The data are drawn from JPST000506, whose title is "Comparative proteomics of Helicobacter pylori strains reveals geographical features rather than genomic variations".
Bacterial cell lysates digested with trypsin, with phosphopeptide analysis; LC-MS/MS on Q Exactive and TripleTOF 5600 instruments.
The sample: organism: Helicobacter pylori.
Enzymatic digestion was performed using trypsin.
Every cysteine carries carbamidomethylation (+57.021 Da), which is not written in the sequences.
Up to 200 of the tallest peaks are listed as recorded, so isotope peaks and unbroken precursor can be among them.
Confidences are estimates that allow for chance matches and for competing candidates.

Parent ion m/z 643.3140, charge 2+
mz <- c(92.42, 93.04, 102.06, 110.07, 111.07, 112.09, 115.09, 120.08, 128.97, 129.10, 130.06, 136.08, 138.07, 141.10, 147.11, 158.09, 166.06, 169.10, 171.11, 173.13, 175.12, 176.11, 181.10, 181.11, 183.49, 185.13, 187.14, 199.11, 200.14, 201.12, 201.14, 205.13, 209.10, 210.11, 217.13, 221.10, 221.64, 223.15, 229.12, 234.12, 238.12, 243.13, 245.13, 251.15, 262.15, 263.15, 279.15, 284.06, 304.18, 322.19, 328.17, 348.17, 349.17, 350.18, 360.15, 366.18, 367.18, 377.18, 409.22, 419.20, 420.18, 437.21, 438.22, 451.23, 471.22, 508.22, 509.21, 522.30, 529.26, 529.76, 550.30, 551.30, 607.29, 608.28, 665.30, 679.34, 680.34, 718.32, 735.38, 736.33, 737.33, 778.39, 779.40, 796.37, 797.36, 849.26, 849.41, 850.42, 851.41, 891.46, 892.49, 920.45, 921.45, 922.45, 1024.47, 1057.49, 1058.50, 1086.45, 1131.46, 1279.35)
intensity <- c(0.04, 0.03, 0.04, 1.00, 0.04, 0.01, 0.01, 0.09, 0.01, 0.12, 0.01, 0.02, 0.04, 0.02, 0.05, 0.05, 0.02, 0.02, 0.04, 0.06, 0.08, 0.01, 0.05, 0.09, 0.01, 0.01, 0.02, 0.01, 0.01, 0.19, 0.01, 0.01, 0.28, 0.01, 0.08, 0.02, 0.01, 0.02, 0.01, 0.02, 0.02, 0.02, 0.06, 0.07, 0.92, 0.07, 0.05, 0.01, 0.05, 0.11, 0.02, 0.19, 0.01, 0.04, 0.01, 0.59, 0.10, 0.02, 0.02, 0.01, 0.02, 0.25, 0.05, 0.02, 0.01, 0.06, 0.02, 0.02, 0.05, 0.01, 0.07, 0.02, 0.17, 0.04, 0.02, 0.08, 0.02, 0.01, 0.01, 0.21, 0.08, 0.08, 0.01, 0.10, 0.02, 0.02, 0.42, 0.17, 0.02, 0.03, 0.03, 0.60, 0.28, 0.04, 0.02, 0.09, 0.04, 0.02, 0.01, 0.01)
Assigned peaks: immonium E = 102.06 | immonium H = 110.07 | immonium H 13C = 111.07 | immonium R-NH3 = 112.09 | y1-NH3 = 158.09 | y1 = 175.12 | int AL = 185.13 | a2 = 201.12 | int HA = 209.10 | int HA 13C = 210.11 | int IH-CO = 223.15 | b2 = 229.12 | int LE = 243.13 | y2-NH3 = 245.13 | int IH = 251.15 | y2 = 262.15 | y2 13C = 263.15 | int IHA = 322.19 | b3-H2O = 348.17 | b3-H2O 13C = 349.17 | y3-NH3 = 360.15 | b3 = 366.18 | b3 13C = 367.18 | y3 = 377.18 | a4 = 409.22 | b4-H2O = 419.20 | b4 = 437.21 | b4 13C = 438.22 | int HALE = 451.23 | y4 = 508.22 | y9++ = 529.26 | y9++ 13C = 529.76 | b5 = 550.30 | b5 13C = 551.30 | y5 = 607.29 | y5 13C = 608.28 | b6 = 679.34 | b6 13C = 680.34 | y6-H2O = 718.32 | y6 = 736.33 | y6 13C = 737.33 | y7 = 849.41 | y7 13C = 850.42 | y8 = 920.45 | y8 13C = 921.45 | b9 = 1024.47
Peptide matches: {"DIHALEVMDSR": 0.99}
Mods: none
Formula: C53H88N16O19S
Precursor mass error: +0.2 ppm
Backbone bonds with an ion: 9 of 10
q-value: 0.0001
From protein: Enolase (eno, P48285)
Protein positions: 6-16
Taxon: Helicobacter pylori
Order taken from the database: D1-I2